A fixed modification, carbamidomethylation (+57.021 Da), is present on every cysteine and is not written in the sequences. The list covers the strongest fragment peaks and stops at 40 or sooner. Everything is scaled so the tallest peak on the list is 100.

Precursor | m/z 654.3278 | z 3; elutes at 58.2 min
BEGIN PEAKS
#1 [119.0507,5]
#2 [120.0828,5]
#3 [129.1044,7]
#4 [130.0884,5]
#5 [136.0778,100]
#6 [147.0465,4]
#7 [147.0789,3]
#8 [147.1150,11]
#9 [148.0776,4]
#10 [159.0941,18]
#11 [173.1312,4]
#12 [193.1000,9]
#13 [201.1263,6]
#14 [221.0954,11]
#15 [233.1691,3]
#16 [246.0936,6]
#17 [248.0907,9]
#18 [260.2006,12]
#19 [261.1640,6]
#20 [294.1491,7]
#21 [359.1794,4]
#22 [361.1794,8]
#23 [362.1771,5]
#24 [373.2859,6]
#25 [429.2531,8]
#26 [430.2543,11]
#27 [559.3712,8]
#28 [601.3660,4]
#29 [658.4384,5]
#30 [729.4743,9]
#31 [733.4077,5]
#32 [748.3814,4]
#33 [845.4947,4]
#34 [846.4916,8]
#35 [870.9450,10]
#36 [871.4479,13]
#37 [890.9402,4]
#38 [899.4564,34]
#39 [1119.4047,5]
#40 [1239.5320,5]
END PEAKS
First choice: YGNN[-17.0265]DDRADDIAVWLLK
Est. probability: 0.35
Could also be: YGN[-17.0265]NDDRADDIAVWLLK - 0.35
The site of the modification is ambiguous.
Measured neutral mass: 1959.962 Da
Identified fragments for the leading candidate:
y1-H2O+	129.10
y1-NH3+	130.09
imm Y	136.08
y1+	147.12
imm W	159.09
a2+	193.10
b2+	221.10
y2+	260.20
y3+	373.29
y4+	559.37
y5+	658.44
y6+	729.47
y15++	870.95
y15++ M+1	871.45
y16-NH3++	890.94
y16++	899.46
b10+	1119.40

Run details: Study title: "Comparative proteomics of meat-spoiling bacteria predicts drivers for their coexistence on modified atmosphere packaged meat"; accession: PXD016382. Experimental condition: material: bacterial cells; medium: meat simulation medium; time: exponential growth phase. Proteins were digested with trypsin. Instrument used: Q Exactive HF-X. Fragmentation used: HCD.